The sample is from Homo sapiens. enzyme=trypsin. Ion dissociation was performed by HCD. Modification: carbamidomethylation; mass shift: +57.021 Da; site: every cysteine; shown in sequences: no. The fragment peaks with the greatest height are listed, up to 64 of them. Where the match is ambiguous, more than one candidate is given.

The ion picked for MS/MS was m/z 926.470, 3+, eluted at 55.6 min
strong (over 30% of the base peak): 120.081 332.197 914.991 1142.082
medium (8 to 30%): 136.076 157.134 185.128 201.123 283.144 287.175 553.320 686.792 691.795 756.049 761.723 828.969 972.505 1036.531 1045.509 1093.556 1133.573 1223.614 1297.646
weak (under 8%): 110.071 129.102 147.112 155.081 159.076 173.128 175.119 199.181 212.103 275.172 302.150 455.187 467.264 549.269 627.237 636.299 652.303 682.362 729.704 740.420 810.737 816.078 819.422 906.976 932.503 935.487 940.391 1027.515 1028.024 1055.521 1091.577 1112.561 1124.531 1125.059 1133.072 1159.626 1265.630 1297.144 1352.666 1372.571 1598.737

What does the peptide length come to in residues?
The peptide is 23 residues long.

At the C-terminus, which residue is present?
Arginine [R].

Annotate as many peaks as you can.
m/z 175.119: y1
m/z 553.320: y4
m/z 682.362: y5
m/z 819.422: y6
m/z 932.503: y7
m/z 1159.626: y9
m/z 828.969: y13^2
m/z 914.991: y15^2
m/z 972.505: y16^2
m/z 1036.531: y17^2
m/z 1093.556: y18^2
m/z 1142.082: y19^2
m/z 1223.614: y20^2
m/z 816.078: y20^3
m/z 1297.144: y21^2
m/z 185.128: b2
m/z 332.197: b3
m/z 1028.024: y17-NH3^2
m/z 1133.072: y19-H2O^2
m/z 1133.573: y19-NH3^2
m/z 157.134: a2
m/z 212.103: PN internal
m/z 455.187: PNQD internal
m/z 627.237: PNQDGD internal
m/z 110.071: immonium H
m/z 120.081: immonium F
m/z 136.076: immonium Y
m/z 1297.646: y21^2+i

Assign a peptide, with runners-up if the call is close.
LAFYPNQDGDILRDQVLHEHIQR
How sure: 90%